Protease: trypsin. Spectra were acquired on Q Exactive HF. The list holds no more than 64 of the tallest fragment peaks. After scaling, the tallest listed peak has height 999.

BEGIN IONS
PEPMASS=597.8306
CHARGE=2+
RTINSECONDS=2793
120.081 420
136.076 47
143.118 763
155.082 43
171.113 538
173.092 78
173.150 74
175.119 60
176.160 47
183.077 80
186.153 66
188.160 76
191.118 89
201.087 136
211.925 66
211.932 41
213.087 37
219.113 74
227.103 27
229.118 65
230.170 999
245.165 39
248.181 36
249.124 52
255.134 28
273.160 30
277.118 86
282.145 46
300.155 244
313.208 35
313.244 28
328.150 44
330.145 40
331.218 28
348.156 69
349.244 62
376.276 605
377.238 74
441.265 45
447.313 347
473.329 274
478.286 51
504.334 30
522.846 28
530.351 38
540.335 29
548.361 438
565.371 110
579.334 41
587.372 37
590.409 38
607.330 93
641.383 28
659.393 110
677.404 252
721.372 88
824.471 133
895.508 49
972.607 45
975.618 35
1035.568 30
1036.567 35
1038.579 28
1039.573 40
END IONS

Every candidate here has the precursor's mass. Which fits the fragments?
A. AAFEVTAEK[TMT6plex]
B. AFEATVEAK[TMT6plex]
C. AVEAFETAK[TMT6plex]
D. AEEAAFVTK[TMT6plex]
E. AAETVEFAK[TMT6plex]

AVEAFETAK[TMT6plex], candidate C.

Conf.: 0.99
Explained peaks: 120.081 -> imm F, 143.118 -> a(2), 155.082 -> int(TA-18), 171.113 -> b(2), 173.092 -> int(TA), 183.077 -> int(EA-18), 191.118 -> int(AF-28), 201.087 -> int(EA), 219.113 -> int(AF), 229.118 -> int(VE), 230.170 -> whole tag, 249.124 -> int(FE-28), 277.118 -> int(FE), 282.145 -> b(3)-18, 300.155 -> b(3), 330.145 -> int(EAF-18), 348.156 -> int(EAF), 376.276 -> y(1), 447.313 -> y(2), 530.351 -> y(3)-18, 548.361 -> y(3), 659.393 -> y(4)-18, 677.404 -> y(4), 824.471 -> y(5), 895.508 -> y(6)